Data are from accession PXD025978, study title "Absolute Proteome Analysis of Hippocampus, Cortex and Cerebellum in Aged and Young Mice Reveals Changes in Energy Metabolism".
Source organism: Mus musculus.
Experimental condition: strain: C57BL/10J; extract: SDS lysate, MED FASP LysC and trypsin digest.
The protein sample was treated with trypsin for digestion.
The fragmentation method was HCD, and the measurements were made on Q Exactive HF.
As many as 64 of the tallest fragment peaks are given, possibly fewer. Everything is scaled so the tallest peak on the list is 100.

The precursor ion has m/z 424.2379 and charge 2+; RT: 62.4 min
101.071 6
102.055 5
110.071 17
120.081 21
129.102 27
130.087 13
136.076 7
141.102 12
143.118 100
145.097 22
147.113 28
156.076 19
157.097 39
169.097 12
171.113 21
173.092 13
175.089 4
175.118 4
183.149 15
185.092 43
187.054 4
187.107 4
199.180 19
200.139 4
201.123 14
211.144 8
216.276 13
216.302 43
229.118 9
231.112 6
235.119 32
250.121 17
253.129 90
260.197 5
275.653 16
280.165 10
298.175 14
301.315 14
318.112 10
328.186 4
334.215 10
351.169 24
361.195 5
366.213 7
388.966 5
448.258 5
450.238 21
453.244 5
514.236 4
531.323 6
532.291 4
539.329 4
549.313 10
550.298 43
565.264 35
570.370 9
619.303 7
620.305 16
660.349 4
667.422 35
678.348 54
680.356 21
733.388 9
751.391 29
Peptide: SPLPSLPH 99%
Mods: none
Elemental formula: C39H62N10O11
Theoretical neutral mass: 846.4600 Da
Error: +1.5 ppm
Explained intensity: 30%
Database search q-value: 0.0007
From protein: Multiple PDZ domain protein (Mpdz, Q8VBX6)
Species: Mus musculus
Specificity: one end was not made by the enzyme
Order not fixed by the main ion series: S1-P2
Peak labels:
101.071 6 n/a
102.055 5 n/a
110.071 17 immonium H
120.081 21 n/a
129.102 27 n/a
130.087 13 n/a
136.076 7 n/a
141.102 12 n/a
143.118 100 n/a
145.097 22 n/a
147.113 28 n/a
156.076 19 y(1)
157.097 39 a(2)
169.097 12 n/a
171.113 21 n/a
173.092 13 n/a
175.089 4 n/a
175.118 4 n/a
183.149 15 n/a
185.092 43 b(2)
187.054 4 n/a
187.107 4 n/a
199.180 19 n/a
200.139 4 n/a
201.123 14 n/a
211.144 8 n/a
216.276 13 n/a
216.302 43 n/a
229.118 9 n/a
231.112 6 n/a
235.119 32 y(2)-H2O
250.121 17 n/a
253.129 90 y(2)
260.197 5 n/a
275.653 16 y(5)²⁺
280.165 10 b(3)-H2O
298.175 14 b(3)
301.315 14 n/a
318.112 10 n/a
328.186 4 n/a
334.215 10 n/a
351.169 24 n/a
361.195 5 n/a
366.213 7 y(3)
388.966 5 n/a
448.258 5 n/a
450.238 21 n/a
453.244 5 y(4)
514.236 4 n/a
531.323 6 n/a
532.291 4 y(5)-H2O
539.329 4 n/a
549.313 10 n/a
550.298 43 y(5)
565.264 35 n/a
570.370 9 n/a
619.303 7 n/a
620.305 16 n/a
660.349 4 n/a
667.422 35 n/a
678.348 54 n/a
680.356 21 n/a
733.388 9 n/a
751.391 29 n/a